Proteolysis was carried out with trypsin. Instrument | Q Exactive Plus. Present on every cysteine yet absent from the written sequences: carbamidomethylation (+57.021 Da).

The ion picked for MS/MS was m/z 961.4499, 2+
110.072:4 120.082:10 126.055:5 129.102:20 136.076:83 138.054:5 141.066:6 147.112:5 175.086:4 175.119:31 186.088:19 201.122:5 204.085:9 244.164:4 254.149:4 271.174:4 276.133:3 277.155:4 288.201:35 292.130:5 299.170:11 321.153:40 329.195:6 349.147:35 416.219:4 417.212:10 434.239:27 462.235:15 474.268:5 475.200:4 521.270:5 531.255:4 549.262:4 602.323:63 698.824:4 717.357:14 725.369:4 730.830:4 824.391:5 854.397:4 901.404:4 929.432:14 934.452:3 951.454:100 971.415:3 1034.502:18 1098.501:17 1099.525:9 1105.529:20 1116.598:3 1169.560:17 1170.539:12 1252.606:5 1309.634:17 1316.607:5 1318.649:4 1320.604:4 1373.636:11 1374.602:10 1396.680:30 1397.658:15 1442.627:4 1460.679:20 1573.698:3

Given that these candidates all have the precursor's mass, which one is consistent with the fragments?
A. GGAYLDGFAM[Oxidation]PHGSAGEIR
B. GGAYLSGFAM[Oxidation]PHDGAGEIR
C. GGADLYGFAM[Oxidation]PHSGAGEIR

Answer: B
Counting the matched b and y ions gives 8 for A, 18 for B and 6 for C.

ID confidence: high, 99%
What each peak is:
110.072,H immonium
120.082,F immonium
136.076,Y immonium
175.119,y1
186.088,b3
201.122,internal LS
271.174,y2-NH3
276.133,internal GFA
277.155,internal YL
288.201,y2
292.130,internal GAY
321.153,a4
349.147,b4
434.239,a5
462.235,b5
474.268,y4
521.270,a6
531.255,b6-H2O
549.262,b6
602.323,y6
717.357,y7
730.830,y14^2+
824.391,b9
854.397,y8
934.452,y9-NH3
951.454,y9
971.415,b10
1034.502,y10-CH4SO
1098.501,y10
1252.606,y12-CH4SO
1309.634,y13-CH4SO
1316.607,y12
1373.636,y13
1442.627,y14-H2O
1460.679,y14